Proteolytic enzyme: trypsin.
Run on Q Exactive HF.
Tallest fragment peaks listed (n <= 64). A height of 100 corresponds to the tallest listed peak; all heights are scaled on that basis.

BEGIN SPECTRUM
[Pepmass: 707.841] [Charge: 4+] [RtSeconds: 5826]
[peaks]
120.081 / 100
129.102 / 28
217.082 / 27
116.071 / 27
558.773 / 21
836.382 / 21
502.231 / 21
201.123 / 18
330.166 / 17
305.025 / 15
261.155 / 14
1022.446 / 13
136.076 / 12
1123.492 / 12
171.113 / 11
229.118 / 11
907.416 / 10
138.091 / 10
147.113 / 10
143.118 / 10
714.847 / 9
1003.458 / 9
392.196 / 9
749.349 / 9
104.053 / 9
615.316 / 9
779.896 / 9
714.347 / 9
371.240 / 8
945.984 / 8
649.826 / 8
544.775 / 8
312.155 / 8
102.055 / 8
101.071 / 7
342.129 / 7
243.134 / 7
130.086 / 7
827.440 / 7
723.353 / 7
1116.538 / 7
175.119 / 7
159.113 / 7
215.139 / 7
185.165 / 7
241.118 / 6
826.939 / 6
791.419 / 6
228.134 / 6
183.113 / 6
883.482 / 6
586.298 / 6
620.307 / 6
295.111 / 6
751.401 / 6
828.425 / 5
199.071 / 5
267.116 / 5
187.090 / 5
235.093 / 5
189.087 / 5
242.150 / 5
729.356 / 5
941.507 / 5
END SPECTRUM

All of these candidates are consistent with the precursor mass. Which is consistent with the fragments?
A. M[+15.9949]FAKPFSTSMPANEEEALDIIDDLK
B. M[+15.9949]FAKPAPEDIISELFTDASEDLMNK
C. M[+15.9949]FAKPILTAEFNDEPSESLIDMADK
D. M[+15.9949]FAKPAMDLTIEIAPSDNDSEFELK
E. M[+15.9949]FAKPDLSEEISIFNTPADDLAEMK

B, i.e. M[+15.9949]FAKPAPEDIISELFTDASEDLMNK. How many b and y ions does each candidate match? 2 for A, 17 for B, 2 for C, 2 for D and 2 for E.

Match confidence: secure
Fragment assignments: 147.113 y1; 261.155 y2; 392.196 y3; 620.307 y5; 749.349 y6; 836.382 y7; 907.416 y8; 1022.446 y9; 1123.492 y10; 295.111 b2; 1003.458 b9; 502.231 b9^2+; 1116.538 b10; 558.773 b10^2+; 615.316 b11^2+; 723.353 b13^2+; 779.896 b14^2+; 129.102 y1-18; 130.086 y1-17; 649.826 b12-18^2+; 714.347 b13-18^2+; 267.116 a2; 183.113 IS-18 internal; 189.087 SE-28 internal; 199.071 SE-18 internal; 201.123 IS internal; 215.139 EL-28 internal; 217.082 SE internal; 229.118 DI internal; 243.134 EL internal; 312.155 ISE-18 internal; 330.166 ISE internal; 342.129 PED internal; 102.055 immonium E; 104.053 immonium M; 120.081 immonium F; 714.847 b13-18^2+ M+1